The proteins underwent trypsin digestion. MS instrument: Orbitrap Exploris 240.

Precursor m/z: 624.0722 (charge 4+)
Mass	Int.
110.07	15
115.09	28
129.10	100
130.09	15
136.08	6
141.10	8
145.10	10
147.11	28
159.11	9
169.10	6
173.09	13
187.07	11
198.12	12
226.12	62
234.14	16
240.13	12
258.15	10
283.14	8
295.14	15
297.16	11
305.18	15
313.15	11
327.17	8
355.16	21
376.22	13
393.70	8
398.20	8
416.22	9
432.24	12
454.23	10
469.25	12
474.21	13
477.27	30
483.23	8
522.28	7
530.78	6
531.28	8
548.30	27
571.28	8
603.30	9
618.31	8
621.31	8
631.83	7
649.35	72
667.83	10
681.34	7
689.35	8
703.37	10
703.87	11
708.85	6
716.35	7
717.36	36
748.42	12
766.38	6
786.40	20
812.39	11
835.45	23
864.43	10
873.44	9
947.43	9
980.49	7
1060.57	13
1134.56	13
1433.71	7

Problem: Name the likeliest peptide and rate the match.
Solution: GNKPSHGSSKPQEVPQSVTATAASK [99%]

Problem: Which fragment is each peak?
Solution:
imm H 110.07
y(1)-H2O 129.10
y(1)-NH3 130.09
internal-TA-CO 145.10
y(1) 147.11
internal-TA 173.09
internal-PQ-CO 198.12
internal-PQ 226.12
y(2) 234.14
b(3)-NH3 283.14
internal-PQS-H2O 295.14
y(3) 305.18
internal-PQS 313.15
internal-PQE 355.16
y(4) 376.22
internal-QSVT 416.22
internal-PQEV 454.23
y(5) 477.27
y(11)-NH3++ 522.28
y(11)++ 530.78
y(6)-NH3 531.28
y(6) 548.30
b(12)++ 603.30
b(6) 621.31
y(7) 649.35
b(13)++ 667.83
b(14)-NH3++ 708.85
b(14)++ 717.36
y(8) 748.42
y(9) 835.45
b(17)-H2O++ 864.43
b(17)++ 873.44
b(10) 980.49
y(11) 1060.57
b(14) 1433.71

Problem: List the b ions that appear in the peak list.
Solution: b6, b10, b12, b13, b14 and b17.